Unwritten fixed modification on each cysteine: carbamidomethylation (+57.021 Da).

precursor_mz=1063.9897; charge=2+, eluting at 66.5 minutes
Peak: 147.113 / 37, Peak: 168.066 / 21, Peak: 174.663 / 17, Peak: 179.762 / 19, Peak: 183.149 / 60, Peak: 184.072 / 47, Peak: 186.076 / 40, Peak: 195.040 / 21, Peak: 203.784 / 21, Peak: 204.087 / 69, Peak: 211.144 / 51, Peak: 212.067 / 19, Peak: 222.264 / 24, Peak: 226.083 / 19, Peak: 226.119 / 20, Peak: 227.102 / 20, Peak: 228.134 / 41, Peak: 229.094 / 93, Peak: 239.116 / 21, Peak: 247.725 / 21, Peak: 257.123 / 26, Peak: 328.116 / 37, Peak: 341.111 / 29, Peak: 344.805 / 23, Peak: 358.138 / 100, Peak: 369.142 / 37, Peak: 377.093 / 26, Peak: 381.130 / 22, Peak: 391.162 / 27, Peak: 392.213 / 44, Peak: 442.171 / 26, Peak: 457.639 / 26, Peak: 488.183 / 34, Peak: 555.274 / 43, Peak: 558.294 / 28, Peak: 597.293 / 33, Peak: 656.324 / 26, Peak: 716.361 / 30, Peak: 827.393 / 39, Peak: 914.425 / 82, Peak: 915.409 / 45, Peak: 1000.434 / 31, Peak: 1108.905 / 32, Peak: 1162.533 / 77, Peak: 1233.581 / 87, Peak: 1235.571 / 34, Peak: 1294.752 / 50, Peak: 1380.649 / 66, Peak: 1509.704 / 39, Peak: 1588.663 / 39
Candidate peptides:
  NNEFLEFATFSGNTYGTSK [99%]
Calculated monoisotopic mass: 2125.9593 Da; Matched intensity: 44%; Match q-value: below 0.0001; Observed mass: 2125.965 Da
Ion assignments:
147.113 → y1
212.067 → b2-NH3
229.094 → b2
341.111 → b3-NH3
358.138 → b3
391.162 → internal NEF
392.213 → y4
488.183 → b4-NH3
555.274 → y5
656.324 → y6
827.393 → y8
914.425 → y9
1162.533 → y11
1233.581 → y12
1380.649 → y13
1509.704 → y14

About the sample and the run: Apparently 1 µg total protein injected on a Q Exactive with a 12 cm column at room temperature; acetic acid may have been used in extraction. Proteolysis was carried out with trypsin. The method of fragmentation was HCD.